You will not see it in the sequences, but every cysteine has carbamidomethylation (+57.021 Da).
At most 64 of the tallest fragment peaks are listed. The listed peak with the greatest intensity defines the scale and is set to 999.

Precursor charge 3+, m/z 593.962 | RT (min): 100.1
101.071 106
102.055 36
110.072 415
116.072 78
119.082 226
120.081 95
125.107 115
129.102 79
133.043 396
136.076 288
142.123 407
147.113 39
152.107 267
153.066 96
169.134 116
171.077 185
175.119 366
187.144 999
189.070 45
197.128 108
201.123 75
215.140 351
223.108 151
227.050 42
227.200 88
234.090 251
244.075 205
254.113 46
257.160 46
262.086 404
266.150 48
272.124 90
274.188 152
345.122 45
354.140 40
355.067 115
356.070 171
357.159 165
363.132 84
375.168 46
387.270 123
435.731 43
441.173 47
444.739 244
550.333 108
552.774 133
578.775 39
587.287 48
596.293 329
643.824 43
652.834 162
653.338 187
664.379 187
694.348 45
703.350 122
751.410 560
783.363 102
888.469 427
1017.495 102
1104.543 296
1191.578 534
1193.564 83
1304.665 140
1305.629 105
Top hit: LTCTLSSEHSNYIVR (prob. 0.99)
Chemical formula: C75H122N22O26S; Cleavages seen: 13 of 14; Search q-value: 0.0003; Order not fixed by the main ion series: L1-T2
Annotated peaks:
  175.12 y1 +R
  274.19 y2 +V
  387.27 y3 +I
  550.33 y4 +Y
  664.38 y5 +N
  751.41 y6 +S
  888.47 y7 +H
  444.74 y7²⁺
  1017.50 y8 +E
  1104.54 y9 +S
  552.77 y9²⁺
  1191.58 y10 +S
  596.29 y10²⁺
  1304.67 y11 +L
  652.83 y11²⁺
  703.35 y12²⁺ +T
  783.36 y13²⁺ +C
  215.14 b2 +LT
  375.17 b3 +C
  257.16 y2-NH3
  435.73 y7-H2O²⁺
  587.29 y10-H2O²⁺
  643.82 y11-H2O²⁺
  694.35 y12-H2O²⁺
  197.13 b2-H2O
  357.16 b3-H2O
  187.14 a2
  201.12 int. LS
  234.09 int. TC-CO
  244.08 int. TC-H2O
  262.09 int. TC
  345.12 int. TCT-H2O
  354.14 int. SEH
  363.13 int. TCT
  441.17 int. SSEH
  102.06 imm. E
  110.07 imm. H
  133.04 imm. C(cam)
  136.08 imm. Y
  653.34 y11²⁺ 13C

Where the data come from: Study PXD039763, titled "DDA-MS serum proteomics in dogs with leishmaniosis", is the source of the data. The analysed material came from Canis lupus familiaris. Serum from healthy and Leishmania-infected dogs was pooled and processed by enrichment and fractionation to build a DDA spectral library for later SWATH-MS. Pooled serum digested with trypsin, optionally ProteoMiner-enriched or SCX-fractionated (100, 200, 400 mM NH4HCO3); iRT peptides added; nanoLC 120 min gradient, Q Exactive Plus DDA Top10. The sample: material: serum; extract: SCX elution 100 mM NH4HCO3. Protease used: trypsin.